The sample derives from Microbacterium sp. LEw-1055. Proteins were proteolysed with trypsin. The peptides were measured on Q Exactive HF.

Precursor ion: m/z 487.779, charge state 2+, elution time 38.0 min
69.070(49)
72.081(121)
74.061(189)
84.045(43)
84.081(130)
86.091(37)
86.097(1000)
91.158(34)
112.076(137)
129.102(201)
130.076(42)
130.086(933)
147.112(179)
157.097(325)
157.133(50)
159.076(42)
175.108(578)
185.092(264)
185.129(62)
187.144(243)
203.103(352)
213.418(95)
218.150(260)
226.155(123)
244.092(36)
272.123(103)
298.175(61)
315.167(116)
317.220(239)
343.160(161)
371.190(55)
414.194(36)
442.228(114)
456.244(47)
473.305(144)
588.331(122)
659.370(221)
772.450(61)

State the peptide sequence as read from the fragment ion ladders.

Precursor m/z 487.779, charge 2+, neutral mass 973.543 Da.

Series: y; read from: C-terminus; start: water plus a proton (19.018):
y1 147.112: +128.094 = K
y2 218.150: +71.038 = A
y3 317.220: +99.070 = V
y? 473.305: +156.085 = possibly R, or G + V (order not shown)
y? 588.331: +115.026 = D
y? 659.370: +71.039 = A
y? 772.450: +113.080 = L/I
Gap between the last y ion and the whole peptide (MH+): 202.10 = possibly T + T

Result: [gap 202.10]LAD[gap 156.085]VAK, incomplete where a mass is shown. I and L are not distinguished.

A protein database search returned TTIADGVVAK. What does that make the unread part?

- TT: calculated 202.095, observed 202.10
- GV: calculated 156.090, observed 156.085
Total: 973.544 Da calculated, 973.543 Da from the precursor.

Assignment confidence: high
Fragment ions:
- y1+, 147.112
- y2+, 218.150
- y3+, 317.220
- y5+, 473.305
- y6+, 588.331
- y7+, 659.370
- y8+, 772.450
- b2+, 203.103
- y1-H2O+, 129.102
- y1-NH3+, 130.086
- b2-H2O+, 185.092
- b3-H2O+, 298.175
- a1+, 74.061
- a2+, 175.108
- internal GV, 157.097
- internal IA-CO, 157.133
- internal IA, 185.129
- internal ADG, 244.092
- internal DGV, 272.123
- internal ADGV, 343.160
- internal DGVV, 371.190
- immonium V, 72.081
- immonium K-NH3, 84.081
- immonium L/I, 86.097